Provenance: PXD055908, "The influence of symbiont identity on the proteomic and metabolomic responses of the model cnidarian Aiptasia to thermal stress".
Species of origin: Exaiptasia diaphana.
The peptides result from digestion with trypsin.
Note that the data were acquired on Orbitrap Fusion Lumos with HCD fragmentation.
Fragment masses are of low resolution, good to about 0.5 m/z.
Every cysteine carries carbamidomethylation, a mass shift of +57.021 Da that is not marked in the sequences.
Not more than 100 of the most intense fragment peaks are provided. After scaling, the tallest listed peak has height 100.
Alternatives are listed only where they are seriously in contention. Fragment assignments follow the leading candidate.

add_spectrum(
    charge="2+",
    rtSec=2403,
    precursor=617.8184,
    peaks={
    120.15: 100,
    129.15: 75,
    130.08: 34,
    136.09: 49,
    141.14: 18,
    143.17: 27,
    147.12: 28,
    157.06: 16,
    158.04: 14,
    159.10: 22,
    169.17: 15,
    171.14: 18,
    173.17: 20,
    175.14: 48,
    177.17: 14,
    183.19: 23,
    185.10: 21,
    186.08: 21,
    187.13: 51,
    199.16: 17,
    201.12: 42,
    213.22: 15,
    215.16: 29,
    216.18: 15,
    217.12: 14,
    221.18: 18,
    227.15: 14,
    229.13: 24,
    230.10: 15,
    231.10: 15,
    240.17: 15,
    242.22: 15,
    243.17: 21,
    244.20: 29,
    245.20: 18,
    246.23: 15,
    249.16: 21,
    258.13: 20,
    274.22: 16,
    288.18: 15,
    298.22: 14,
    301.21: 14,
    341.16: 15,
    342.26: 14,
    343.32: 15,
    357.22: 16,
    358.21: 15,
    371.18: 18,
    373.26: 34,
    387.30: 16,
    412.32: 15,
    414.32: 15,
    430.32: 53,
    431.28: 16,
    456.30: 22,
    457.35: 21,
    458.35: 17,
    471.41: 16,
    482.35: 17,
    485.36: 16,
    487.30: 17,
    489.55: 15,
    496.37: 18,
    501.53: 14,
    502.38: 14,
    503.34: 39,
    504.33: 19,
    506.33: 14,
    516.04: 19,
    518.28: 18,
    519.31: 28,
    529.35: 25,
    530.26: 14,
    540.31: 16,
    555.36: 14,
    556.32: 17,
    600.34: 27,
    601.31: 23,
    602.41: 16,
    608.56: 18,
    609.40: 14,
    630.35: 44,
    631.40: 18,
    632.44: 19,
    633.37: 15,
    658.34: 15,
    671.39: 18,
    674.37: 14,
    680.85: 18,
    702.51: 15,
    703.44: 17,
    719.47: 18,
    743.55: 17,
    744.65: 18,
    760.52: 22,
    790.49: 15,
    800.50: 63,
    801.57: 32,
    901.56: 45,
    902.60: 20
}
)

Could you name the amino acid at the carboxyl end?
K (lysine).

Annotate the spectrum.
147.12	y1
373.26	y3
430.32	y4
529.35	y5
630.35	y6
743.55	y7
800.50	y8
901.56	y9
187.13	b2
129.15	y1-H2O
169.17	b2-H2O
159.10	a2
120.15	imm(F)
431.28	y4 iso1
631.40	y6 iso1
801.57	y8 iso1
902.60	y9 iso1

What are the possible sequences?
ADFTGITVGPEK
Confidence in the match: confident, 99%